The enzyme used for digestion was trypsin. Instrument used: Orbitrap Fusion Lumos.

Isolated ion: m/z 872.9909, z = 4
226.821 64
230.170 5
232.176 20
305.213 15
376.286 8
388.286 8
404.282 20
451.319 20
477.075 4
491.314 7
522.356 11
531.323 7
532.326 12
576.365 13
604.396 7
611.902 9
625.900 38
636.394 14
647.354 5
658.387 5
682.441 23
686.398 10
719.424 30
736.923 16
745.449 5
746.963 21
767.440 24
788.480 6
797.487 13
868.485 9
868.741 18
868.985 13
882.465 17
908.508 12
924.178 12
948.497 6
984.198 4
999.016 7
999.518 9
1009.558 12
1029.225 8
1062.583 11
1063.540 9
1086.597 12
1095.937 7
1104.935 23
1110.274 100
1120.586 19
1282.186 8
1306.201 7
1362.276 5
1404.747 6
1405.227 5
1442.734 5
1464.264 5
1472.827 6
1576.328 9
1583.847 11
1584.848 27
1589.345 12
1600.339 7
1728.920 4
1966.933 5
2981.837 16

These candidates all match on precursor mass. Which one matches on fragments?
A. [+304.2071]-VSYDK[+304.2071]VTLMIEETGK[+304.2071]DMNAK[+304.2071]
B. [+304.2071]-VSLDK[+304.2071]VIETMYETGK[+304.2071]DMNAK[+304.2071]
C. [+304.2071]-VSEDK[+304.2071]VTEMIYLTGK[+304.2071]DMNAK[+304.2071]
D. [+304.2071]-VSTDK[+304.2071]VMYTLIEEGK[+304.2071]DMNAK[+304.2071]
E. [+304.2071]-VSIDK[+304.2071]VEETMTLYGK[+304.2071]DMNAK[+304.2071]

Chosen: B ([+304.2071]-VSLDK[+304.2071]VIETMYETGK[+304.2071]DMNAK[+304.2071]). Totals of matched b and y ions: 11 for A, 22 for B, 11 for C, 9 for D and 14 for E.

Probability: 99%
Marked peaks:
- whole tag, 305.21
- a1, 376.29
- b1, 404.28
- y1, 451.32
- b2, 491.31
- y2, 522.36
- b5^2+, 576.37
- b3, 604.40
- b6^2+, 625.90
- y3, 636.39
- b7^2+, 682.44
- y7^2+, 686.40
- b4, 719.42
- y8^2+, 736.92
- b8^2+, 746.96
- y4, 767.44
- b9-H2O^2+, 788.48
- b9^2+, 797.49
- prec-H2O^4+, 868.49
- prec-NH3^4+, 868.74
- prec-NH3^4+ 13C, 868.99
- y5, 882.47
- y16^3+, 924.18
- y11^2+, 948.50
- y12^2+, 999.02
- y12^2+ 13C, 999.52
- y19^3+, 1029.23
- y13^2+, 1063.54
- y8, 1472.83
- y9-NH3, 1584.85